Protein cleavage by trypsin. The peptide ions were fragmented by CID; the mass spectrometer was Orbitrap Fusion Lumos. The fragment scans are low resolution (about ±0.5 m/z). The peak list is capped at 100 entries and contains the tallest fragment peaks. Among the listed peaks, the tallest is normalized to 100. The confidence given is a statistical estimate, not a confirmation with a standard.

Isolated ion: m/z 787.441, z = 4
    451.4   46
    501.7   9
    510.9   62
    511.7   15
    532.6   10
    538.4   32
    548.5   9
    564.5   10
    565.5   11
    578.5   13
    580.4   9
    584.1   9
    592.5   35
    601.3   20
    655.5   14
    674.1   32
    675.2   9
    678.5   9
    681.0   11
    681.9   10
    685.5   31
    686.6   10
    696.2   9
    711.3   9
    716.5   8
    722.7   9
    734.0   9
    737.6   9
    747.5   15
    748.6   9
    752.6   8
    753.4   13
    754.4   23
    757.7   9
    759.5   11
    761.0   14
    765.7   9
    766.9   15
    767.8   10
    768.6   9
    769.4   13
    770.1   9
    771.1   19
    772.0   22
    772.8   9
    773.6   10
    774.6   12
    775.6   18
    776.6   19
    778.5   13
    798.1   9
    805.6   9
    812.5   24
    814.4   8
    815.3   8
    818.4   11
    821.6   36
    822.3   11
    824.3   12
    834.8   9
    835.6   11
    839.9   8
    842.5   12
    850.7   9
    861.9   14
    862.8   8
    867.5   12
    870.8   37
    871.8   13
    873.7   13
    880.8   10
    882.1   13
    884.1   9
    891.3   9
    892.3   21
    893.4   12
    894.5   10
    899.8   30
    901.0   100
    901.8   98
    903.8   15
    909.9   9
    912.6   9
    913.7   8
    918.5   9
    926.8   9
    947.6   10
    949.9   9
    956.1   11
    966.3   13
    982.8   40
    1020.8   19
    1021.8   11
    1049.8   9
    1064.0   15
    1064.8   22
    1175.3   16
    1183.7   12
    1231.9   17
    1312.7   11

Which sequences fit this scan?
1. (+304.21)-IIIDNM(+15.99)YYPVTLDVLHQIFSK(+304.21) (0.99)

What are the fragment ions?
451.4 = y(1), 510.9 = b(6)^2+, 538.4 = y(2), 592.5 = b(7)^2+, 674.1 = b(8)^2+, 685.5 = y(3), 686.6 = y(3) iso1, 752.6 = y(10)^2+, 759.5 = b(4), 772.0 = b(10)^2+, 873.7 = b(5), 901.0 = y(13)^2+, 982.8 = y(14)^2+, 1175.3 = b(17)^2+, 1183.7 = b(7), 1231.9 = b(18)^2+

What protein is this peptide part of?
Polypyrimidine tract-binding protein 2 (PTBP2, Q9UKA9), residues 183 to 203.

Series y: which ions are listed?
y1, y2, y3, y10, y13 and y14.

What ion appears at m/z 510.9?
Assignment for m/z 510.9: b(6)^2+, i.e. the first 6 residues (IIIDNM), charge 2+.

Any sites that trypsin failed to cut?
None present.